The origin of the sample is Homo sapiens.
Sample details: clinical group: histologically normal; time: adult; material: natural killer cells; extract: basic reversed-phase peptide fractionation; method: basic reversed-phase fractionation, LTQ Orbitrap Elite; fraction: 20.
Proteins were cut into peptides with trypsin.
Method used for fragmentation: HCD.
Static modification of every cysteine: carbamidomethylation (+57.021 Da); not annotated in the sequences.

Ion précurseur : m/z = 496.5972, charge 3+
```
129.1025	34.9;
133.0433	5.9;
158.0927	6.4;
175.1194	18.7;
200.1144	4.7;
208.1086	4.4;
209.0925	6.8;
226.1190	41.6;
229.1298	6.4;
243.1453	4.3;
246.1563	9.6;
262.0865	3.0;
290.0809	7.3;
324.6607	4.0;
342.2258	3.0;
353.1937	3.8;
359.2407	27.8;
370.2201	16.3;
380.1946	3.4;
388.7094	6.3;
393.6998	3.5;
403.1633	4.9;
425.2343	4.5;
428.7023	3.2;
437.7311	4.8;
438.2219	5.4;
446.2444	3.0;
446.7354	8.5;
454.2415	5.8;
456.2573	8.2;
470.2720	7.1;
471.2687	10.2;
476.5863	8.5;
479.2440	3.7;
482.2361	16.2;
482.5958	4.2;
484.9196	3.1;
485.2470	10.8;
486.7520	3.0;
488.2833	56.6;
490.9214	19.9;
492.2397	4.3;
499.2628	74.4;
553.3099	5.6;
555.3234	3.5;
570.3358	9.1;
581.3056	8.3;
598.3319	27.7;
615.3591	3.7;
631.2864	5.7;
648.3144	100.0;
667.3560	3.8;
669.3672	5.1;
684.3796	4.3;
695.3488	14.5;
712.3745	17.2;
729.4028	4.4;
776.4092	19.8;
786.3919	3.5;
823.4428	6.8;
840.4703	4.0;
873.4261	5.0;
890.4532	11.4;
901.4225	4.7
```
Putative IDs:
1. (carb)-RGLEVNKCEIAR, probability 0.99
Mods: carbamylation on the N-terminus
Molecular formula: C60H106N22O20S
Calculated monoisotopic mass: 1486.7674 Da
Mass error: +1.6 ppm
Bonds covered: 10 of 11
Protein match: Coronin-1A (CORO1A, P31146)
Organism: Homo sapiens
Precursor neutral mass: 1486.770 Da
Order not shown by the fragments: G2-L3
Marked peaks:
  133.04 immonium C(cam)
  158.09 y1-NH3
  175.12 y1
  200.11 b1
  229.13 y2-NH3
  243.15 internal NK
  246.16 y2
  262.09 internal CE-CO
  290.08 internal CE
  324.66 y5^2+
  342.23 a3
  353.19 b3-NH3
  359.24 y3
  370.22 b3
  380.19 y6-NH3^2+
  388.71 y6^2+
  403.16 internal CEI
  470.27 y4-H2O
  471.27 a4
  482.24 b4-NH3
  486.75 y8-NH3^2+
  488.28 y4
  490.92 prec-NH3^3+
  492.24 b8-NH3^2+
  499.26 b4
  570.34 a5
  581.31 b5-NH3
  598.33 b5
  631.29 y5-NH3
  648.31 y5
  684.38 a6
  695.35 b6-NH3
  712.37 b6
  776.41 y6
  823.44 b7-NH3
  840.47 b7
  873.43 y7-NH3
  890.45 y7